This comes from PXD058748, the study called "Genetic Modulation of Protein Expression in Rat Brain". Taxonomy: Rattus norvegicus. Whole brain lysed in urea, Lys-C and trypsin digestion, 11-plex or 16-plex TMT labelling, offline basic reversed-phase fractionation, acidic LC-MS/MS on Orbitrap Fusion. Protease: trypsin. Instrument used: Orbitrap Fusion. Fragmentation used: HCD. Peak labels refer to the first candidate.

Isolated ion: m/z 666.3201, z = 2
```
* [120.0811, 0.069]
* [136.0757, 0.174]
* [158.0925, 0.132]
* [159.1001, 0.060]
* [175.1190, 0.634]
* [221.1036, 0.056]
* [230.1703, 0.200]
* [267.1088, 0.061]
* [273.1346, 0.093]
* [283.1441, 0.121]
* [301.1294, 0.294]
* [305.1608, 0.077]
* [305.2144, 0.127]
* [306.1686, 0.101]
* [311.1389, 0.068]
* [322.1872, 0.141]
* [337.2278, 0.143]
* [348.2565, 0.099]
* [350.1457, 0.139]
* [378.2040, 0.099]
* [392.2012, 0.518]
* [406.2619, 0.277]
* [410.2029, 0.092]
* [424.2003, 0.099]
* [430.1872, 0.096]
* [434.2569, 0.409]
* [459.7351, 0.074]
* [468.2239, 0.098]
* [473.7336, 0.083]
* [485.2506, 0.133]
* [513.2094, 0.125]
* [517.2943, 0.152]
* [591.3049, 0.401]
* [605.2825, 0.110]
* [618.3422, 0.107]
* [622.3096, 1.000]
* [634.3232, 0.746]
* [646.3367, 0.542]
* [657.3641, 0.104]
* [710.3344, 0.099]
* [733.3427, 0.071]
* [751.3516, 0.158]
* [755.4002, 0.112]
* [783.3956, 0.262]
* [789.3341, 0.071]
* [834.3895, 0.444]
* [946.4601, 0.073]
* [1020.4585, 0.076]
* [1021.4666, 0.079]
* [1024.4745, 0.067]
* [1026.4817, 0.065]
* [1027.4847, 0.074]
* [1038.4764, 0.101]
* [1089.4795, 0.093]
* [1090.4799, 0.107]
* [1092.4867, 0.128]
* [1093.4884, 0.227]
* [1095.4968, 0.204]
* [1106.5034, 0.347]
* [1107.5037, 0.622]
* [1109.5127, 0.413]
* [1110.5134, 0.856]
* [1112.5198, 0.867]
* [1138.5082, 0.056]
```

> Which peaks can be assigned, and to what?
175.1190,y1
322.1872,y2
485.2506,y3
622.3096,y4
751.3516,y5
434.2569,b1
710.3344,b3
424.2003,b4²⁺
158.0925,y1-NH3
305.1608,y2-NH3
468.2239,y3-NH3
605.2825,y4-NH3
733.3427,y5-H2O
834.3895,y6-CH4SO
517.2943,b2-CH4SO
646.3367,b3-CH4SO
783.3956,b4-CH4SO
946.4601,b5-CH4SO
406.2619,a1
634.3232,p-CH4SO²⁺
120.0811,immonium F
136.0757,immonium Y
305.2144,intact tag

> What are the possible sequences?
(+304.21)-EM(+15.99)EHYFR
Conf.: 99%

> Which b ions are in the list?
b1, b3 and b4.

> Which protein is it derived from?
Phosphoacetylglucosamine mutase (Pgm3, A6I1U8), residues 223 to 229.